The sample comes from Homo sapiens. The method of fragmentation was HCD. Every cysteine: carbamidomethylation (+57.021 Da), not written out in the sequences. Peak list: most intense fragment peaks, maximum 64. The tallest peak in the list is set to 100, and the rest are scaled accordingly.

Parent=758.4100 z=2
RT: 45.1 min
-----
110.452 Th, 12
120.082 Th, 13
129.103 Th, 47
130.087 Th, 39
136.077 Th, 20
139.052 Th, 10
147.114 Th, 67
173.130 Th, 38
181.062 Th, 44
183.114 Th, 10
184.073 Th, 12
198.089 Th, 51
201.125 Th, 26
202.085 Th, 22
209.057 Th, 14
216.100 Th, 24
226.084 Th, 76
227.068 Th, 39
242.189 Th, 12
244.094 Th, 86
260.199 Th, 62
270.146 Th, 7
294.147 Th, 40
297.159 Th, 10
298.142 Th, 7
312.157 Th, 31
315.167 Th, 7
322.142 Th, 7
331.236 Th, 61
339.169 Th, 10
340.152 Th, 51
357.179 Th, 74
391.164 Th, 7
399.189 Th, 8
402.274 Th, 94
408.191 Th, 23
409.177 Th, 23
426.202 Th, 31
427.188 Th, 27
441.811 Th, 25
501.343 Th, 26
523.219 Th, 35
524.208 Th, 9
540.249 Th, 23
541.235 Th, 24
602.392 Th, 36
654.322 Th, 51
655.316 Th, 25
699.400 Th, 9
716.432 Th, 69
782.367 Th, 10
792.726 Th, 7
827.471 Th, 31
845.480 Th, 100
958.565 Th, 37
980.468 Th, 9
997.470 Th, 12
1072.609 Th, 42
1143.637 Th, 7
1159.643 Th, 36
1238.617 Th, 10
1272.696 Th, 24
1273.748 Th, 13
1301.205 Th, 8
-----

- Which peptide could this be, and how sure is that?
  QDLSNLENTVAALK
How sure: near certain, 99%
Competing matches: nothing close

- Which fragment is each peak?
  - 129.103: y1-H2O
- 130.087: y1-NH3
- 147.114: y1
- 173.130: LS-CO internal
- 183.114: LS-H2O internal
- 184.073: SN-H2O internal
- 201.125: LS internal
- 202.085: SN internal
- 216.100: a2
- 226.084: b2-H2O
- 227.068: b2-NH3
- 242.189: y2-H2O
- 244.094: b2
- 260.199: y2
- 297.159: LSN-H2O internal
- 315.167: LSN internal
- 331.236: y3
- 339.169: b3-H2O
- 340.152: b3-NH3
- 357.179: b3
- 402.274: y4
- 426.202: b4-H2O
- 427.188: b4-NH3
- 501.343: y5
- 540.249: b5-H2O
- 541.235: b5-NH3
- 602.392: y6
- 716.432: y7
- 782.367: b7-H2O
- 827.471: y8-H2O
- 845.480: y8
- 958.565: y9
- 997.470: b9-H2O
- 1072.609: y10
- 1159.643: y11
- 1238.617: b12-H2O

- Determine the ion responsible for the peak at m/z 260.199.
  The m/z 260.199 peak is y2, meaning the last 2 residues (LK), charge 1+.